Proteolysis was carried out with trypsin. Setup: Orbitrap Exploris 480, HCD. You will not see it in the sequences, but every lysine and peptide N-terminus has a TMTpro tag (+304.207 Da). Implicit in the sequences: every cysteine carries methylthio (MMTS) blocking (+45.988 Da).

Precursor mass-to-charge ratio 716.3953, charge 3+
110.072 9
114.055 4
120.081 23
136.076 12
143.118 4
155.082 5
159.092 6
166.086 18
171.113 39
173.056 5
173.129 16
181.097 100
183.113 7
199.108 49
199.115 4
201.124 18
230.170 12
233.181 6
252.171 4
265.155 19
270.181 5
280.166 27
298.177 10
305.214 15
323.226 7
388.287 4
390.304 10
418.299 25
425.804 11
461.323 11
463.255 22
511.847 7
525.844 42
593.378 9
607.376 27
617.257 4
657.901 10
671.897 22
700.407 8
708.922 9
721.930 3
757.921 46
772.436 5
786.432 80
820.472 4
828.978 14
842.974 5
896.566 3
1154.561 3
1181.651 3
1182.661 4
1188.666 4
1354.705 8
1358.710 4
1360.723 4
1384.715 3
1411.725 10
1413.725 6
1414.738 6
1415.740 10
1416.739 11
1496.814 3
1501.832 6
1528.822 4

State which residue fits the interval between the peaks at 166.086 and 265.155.
Spacing 99.069 -> valine (V), residue mass 99.068.

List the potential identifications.
IKAEYEGDGIPTVF (99%)

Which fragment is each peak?
Imm-F at 120.081; Imm-Y at 136.076; int. GI-CO at 143.118; y1 at 166.086; int. GI at 171.113; int. GD at 173.056; int. TV-CO at 173.129; int. PT-H2O at 181.097; int. TV-H2O at 183.113; int. PT at 199.108; int. TV at 201.124; y2 at 265.155; int. PTV-H2O at 280.166; int. PTV at 298.177; whole tag at 305.214; a1 at 390.304; b1 at 418.299; b2(2+) at 425.804; b3(2+) at 461.323; y4 at 463.255; b4(2+) at 525.844; b5(2+) at 607.376; b6(2+) at 671.897; b7(2+) at 700.407; b8(2+) at 757.921; b9(2+) at 786.432; b10(2+) at 842.974; b8-H2O at 1496.814

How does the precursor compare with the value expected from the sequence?
The m/z calculates to 716.4008, so the error is -7.7 ppm.

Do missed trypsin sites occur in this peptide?
1, after K2.